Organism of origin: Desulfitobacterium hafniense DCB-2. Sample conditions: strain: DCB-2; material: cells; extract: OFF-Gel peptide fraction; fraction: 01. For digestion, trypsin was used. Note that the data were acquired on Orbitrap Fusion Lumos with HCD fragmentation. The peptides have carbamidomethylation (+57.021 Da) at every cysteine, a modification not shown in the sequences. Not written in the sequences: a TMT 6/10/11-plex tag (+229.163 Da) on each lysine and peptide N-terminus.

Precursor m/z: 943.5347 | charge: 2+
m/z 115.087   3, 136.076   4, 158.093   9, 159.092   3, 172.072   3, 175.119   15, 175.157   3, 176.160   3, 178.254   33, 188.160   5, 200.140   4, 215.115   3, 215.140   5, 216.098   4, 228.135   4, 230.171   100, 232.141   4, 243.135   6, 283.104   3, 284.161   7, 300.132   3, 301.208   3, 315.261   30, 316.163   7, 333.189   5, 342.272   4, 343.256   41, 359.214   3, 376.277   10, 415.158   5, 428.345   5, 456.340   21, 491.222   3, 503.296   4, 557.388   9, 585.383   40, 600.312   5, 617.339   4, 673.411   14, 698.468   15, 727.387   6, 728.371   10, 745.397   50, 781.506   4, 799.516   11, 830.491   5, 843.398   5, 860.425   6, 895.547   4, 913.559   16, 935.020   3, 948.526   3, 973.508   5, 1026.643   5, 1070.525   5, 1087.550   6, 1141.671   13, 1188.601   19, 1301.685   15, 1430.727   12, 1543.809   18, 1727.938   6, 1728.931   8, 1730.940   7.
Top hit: ILEITNIDQNGITGR (99%)
Modifications: only the fixed ones | Elemental formula: C78[13C]4H141N22[15N]O27 | Calculated monoisotopic mass: 1885.0472 Da | Precursor error: +4.1 ppm | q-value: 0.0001 | Source protein: Uncharacterized protein (Dhaf_2923, B8FYM3) | Protein positions: 319-333 | Protein's organism: Desulfitobacterium hafniense | Neutral mass: 1885.055 Da | Residues whose order the peaks leave open: G11-I12
Peak identities:
- 158.093: y1-NH3+
- 172.072: internal-NG
- 175.119: y1+
- 200.140: internal-NI-CO
- 215.115: y2-NH3+
- 215.140: internal-IT
- 216.098: internal-TN
- 228.135: internal-NI
- 230.171: tag ion
- 232.141: y2+
- 243.135: internal-LE
- 300.132: internal-QNG
- 315.261: a1+
- 316.163: y3-NH3+
- 333.189: y3+
- 343.256: b1+
- 415.158: internal-DQNG
- 428.345: a2+
- 456.340: b2+
- 503.296: y5+
- 557.388: a3+
- 585.383: b3+
- 600.312: y6-NH3+
- 617.339: y6+
- 698.468: b4+
- 727.387: y7-H2O+
- 728.371: y7-NH3+
- 745.397: y7+
- 781.506: b5-H2O+
- 799.516: b5+
- 843.398: y8-NH3+
- 860.425: y8+
- 895.547: b6-H2O+
- 913.559: b6+
- 935.020: precursor-NH3++
- 973.508: y9+
- 1026.643: b7+
- 1070.525: y10-NH3+
- 1087.550: y10+
- 1141.671: b8+
- 1188.601: y11+
- 1301.685: y12+
- 1430.727: y13+
- 1543.809: y14+